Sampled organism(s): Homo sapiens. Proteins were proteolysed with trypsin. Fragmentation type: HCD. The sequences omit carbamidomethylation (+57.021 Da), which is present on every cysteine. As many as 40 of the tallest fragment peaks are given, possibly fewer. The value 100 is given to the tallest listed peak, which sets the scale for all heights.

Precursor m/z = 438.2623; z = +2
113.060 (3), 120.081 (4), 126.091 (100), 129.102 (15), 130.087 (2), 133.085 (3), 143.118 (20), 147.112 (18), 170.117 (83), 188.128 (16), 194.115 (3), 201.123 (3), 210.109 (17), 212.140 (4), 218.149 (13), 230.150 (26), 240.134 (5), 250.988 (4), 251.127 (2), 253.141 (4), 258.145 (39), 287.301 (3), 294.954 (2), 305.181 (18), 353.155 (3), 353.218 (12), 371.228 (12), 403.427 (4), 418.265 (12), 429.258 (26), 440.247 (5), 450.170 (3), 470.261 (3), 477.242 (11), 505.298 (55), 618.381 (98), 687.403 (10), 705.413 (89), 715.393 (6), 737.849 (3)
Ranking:
1. [+42.0106]-KSLSLSAK, probability 95%
Modifications: acetylation on the N-terminus
Elemental formula: C38H70N10O13
Calculated monoisotopic mass: 874.5124 Da
Error: -2.7 ppm
Species: Homo sapiens
Explained peaks:
113.060 (3) ?, 120.081 (4) ?, 126.091 (100) ?, 129.102 (15) y1-18, 130.087 (2) y1-17, 133.085 (3) ?, 143.118 (20) a1, 147.112 (18) y1, 170.117 (83) ?, 188.128 (16) ?, 194.115 (3) ?, 201.123 (3) y2-17, 210.109 (17) ?, 212.140 (4) ?, 218.149 (13) y2, 230.150 (26) a2, 240.134 (5) b2-18, 250.988 (4) ?, 251.127 (2) ?, 253.141 (4) ?, 258.145 (39) b2, 287.301 (3) ?, 294.954 (2) ?, 305.181 (18) y3, 353.155 (3) ?, 353.218 (12) ?, 371.228 (12) b3, 403.427 (4) ?, 418.265 (12) y4, 429.258 (26) precursor-18^2, 440.247 (5) b4-18, 450.170 (3) ?, 470.261 (3) ?, 477.242 (11) ?, 505.298 (55) y5, 618.381 (98) y6, 687.403 (10) y7-18, 705.413 (89) y7, 715.393 (6) ?, 737.849 (3) ?